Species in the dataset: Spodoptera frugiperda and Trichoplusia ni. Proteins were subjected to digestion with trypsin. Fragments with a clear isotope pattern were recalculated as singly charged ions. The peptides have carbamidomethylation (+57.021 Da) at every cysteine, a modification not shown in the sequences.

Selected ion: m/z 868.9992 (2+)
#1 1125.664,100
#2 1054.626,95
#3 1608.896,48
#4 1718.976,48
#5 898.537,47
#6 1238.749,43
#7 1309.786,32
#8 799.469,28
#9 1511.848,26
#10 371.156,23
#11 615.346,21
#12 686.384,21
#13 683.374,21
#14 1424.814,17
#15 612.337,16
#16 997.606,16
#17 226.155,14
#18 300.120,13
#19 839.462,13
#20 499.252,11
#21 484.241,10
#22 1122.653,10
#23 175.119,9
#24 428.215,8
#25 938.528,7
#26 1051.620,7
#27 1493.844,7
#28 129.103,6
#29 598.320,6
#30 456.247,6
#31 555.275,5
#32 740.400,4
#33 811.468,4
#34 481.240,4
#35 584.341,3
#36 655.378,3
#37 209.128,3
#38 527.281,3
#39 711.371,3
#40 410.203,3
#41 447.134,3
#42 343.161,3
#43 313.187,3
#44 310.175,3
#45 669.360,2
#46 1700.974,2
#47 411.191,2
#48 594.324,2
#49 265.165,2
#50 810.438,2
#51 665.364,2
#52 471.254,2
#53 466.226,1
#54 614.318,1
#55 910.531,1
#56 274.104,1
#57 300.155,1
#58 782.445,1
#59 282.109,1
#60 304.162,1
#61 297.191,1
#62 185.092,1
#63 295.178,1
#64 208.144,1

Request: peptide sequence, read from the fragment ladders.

Precursor: m/z 868.9992; charge: 2+; neutral mass: 1735.984 Da.

From a start of water plus a proton (19.018), the y ions read from the C-terminal end:
y1 175.119: +156.101 = R
y2 304.162: +129.043 = E
y ion 615.346: +311.184 = a gap (residues unknown)
y ion 686.384: +71.038 = A
y ion 799.469: +113.085 = L/I
y ion 898.537: +99.068 = V
y ion 997.606: +99.069 = V
y ion 1054.626: +57.020 = G
y ion 1125.664: +71.038 = A
y ion 1238.749: +113.085 = L/I
y ion 1309.786: +71.037 = A
y ion 1424.814: +115.028 = D
y ion 1511.848: +87.034 = S
y ion 1608.896: +97.048 = P
From the last y ion to the intact peptide (MH+): 128.10 = K

Starting from a proton (1.007), the b series reads from the N-terminus:
b2 226.155: +225.148 = a gap that fits K + P (order open)
b3 313.187: +87.032 = S
b4 428.215: +115.028 = D
b5 499.252: +71.037 = A
b6 612.337: +113.085 = L/I
b7 683.374: +71.037 = A
b8 740.400: +57.026 = G
b9 839.462: +99.062 = V
b10 938.528: +99.066 = V
b11 1051.620: +113.092 = L/I
b12 1122.653: +71.033 = A

Result: KPSDALAGVVLA[311.184]ER, incomplete where a mass is shown. L stands for leucine or isoleucine, which have the same mass.

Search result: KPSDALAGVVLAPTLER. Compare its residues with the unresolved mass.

PTL weighs 311.185, for the gap of 311.184.
Peptide mass: 1735.983 Da (calculated).

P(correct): 99%
Fragment matches:
- y(1), 175.119
- internal-PS, 185.092
- b(2)-H2O, 208.144
- b(2)-NH3, 209.128
- b(2), 226.155
- internal-SDA, 274.104
- internal-PSD-H2O, 282.109
- b(3)-H2O, 295.178
- internal-PSD, 300.120
- internal-DAL, 300.155
- y(2), 304.162
- b(3), 313.187
- internal-PSDA, 371.156
- b(4)-H2O, 410.203
- b(4)-NH3, 411.191
- b(4), 428.215
- a(5), 471.254
- b(5)-H2O, 481.240
- internal-PSDAL, 484.241
- b(5), 499.252
- internal-PSDALA, 555.275
- a(6), 584.341
- b(6)-H2O, 594.324
- y(5)-NH3, 598.320
- b(6), 612.337
- y(5), 615.346
- a(7), 655.378
- b(7)-H2O, 665.364
- y(6)-NH3, 669.360
- b(7), 683.374
- y(6), 686.384
- b(8), 740.400
- y(7)-NH3, 782.445
- y(7), 799.469
- a(9), 811.468
- b(9), 839.462
- y(8), 898.537
- a(10), 910.531
- b(10), 938.528
- y(9), 997.606
- b(11), 1051.620
- y(10), 1054.626
- b(12), 1122.653
- y(11), 1125.664
- y(12), 1238.749
- y(13), 1309.786
- y(14), 1424.814
- y(15)-H2O, 1493.844
- y(15), 1511.848
- y(16), 1608.896